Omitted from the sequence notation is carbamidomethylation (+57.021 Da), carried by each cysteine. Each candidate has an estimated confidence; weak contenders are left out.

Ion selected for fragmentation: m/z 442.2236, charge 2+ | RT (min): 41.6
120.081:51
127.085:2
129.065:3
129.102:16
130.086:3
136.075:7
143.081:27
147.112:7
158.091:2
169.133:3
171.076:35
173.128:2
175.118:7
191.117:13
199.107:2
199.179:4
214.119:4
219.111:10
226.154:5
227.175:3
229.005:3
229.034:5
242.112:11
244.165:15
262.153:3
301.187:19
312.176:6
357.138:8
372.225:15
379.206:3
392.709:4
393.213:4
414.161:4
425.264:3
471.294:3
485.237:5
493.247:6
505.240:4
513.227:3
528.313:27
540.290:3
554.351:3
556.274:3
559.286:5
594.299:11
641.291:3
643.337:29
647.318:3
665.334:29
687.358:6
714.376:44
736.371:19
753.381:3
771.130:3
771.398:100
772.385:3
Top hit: FAATNFGR [confident, 99%]
Modified residues: none; Chemical formula: C40H58N12O11; Monoisotopic mass: 882.4348 Da; Intensity explained: 26%; Bonds covered: 6 of 7; From protein: Protein unc-13 homolog C (UNC13C, Q8NB66); Location: 1469-1476; Species: Homo sapiens; Order not shown by the fragments: F6-G7
Assignments: imm(F) 120.081, y1-NH3 158.091, y1 175.118, a2 191.117, b2 219.111, a3 262.153, y3 379.206, y4 493.247, b5 505.240, y5 594.299, y6-H2O 647.318, y6 665.334, y7 736.371

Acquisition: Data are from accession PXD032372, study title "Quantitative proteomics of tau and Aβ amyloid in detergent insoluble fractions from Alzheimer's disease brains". Derived from Homo sapiens. Sample conditions: material: frontal cortex; clinical group: Alzheimer's disease. The protease used was trypsin. Precursors were fragmented using HCD; instrument: Orbitrap Eclipse.